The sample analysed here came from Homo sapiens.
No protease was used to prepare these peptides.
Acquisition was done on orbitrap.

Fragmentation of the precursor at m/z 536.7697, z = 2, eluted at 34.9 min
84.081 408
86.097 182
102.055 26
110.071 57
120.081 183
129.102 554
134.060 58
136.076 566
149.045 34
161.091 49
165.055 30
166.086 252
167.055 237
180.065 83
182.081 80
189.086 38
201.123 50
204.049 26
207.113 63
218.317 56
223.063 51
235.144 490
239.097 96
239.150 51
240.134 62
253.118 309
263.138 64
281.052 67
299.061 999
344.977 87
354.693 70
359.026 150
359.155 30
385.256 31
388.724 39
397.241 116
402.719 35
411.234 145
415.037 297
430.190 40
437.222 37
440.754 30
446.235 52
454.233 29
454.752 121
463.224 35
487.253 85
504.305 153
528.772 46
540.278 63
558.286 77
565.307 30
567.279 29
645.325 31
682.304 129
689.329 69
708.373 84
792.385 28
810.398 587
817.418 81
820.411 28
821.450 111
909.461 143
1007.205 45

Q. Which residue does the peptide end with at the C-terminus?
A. Phenylalanine, F.

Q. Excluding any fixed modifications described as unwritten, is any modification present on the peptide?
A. No modification to report.

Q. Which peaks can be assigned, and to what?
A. K-NH3 immonium at 84.081, F immonium at 120.081, Y immonium at 136.076, y1 at 166.086, a2 at 235.144, y2 at 253.118, b2 at 263.138, internal KDD at 359.155, internal DDKA at 430.190, y8-H2O++ at 446.235, b8++ at 454.233, internal KDDK at 487.253, y5 at 567.279, y6 at 682.304, y7-H2O at 792.385, y7 at 810.398, b7 at 820.411, y8 at 909.461

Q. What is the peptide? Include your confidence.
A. YVKDDKASF
How sure: firm
Competing matches: none close
Likely also present: KQKHGEISF (2+, m/z 537.29): b3 at 385.256, y6 at 689.329, b6 at 708.373, y7 at 817.418